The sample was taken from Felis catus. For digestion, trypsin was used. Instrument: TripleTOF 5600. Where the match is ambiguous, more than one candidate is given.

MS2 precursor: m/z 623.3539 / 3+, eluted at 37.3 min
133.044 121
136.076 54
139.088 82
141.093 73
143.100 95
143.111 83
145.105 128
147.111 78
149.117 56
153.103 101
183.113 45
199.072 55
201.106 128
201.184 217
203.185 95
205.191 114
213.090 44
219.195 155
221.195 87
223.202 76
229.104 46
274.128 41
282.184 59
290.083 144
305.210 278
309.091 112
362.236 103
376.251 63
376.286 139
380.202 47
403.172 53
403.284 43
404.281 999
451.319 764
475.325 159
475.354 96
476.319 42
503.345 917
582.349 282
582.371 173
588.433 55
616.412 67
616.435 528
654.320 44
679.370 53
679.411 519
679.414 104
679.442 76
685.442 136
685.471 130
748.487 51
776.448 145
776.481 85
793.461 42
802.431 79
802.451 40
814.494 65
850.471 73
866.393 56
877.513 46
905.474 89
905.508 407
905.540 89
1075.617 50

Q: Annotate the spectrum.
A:
| m/z | ion |
|---|---|
| 451.319 | y1 |
| 582.349 | y2 |
| 679.411 | y3 |
| 793.461 | y4 |
| 850.471 | y5 |
| 404.281 | b1 |
| 503.345 | b2 |
| 616.435 | b3 |
| 905.508 | b5 |
| 1075.617 | b7 |
| 376.286 | a1 |
| 475.354 | a2 |
| 588.433 | a3 |
| 877.513 | a5 |
| 290.083 | internal-C(+57.02)E |
| 133.044 | imm(C(cam)) |
| 305.210 | intact tag |

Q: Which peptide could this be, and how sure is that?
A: (+304.21)-VVLC(+57.02)ELGNPMK(+304.21) 0.99

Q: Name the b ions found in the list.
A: b1, b2, b3, b5 and b7.

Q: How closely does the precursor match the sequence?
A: The calculated value is m/z 623.3580, and the resulting error is -6.5 ppm.

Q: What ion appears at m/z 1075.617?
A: The annotation at m/z 1075.617 is b7, which stands for the first 7 residues (VVLCELG), charge 1+.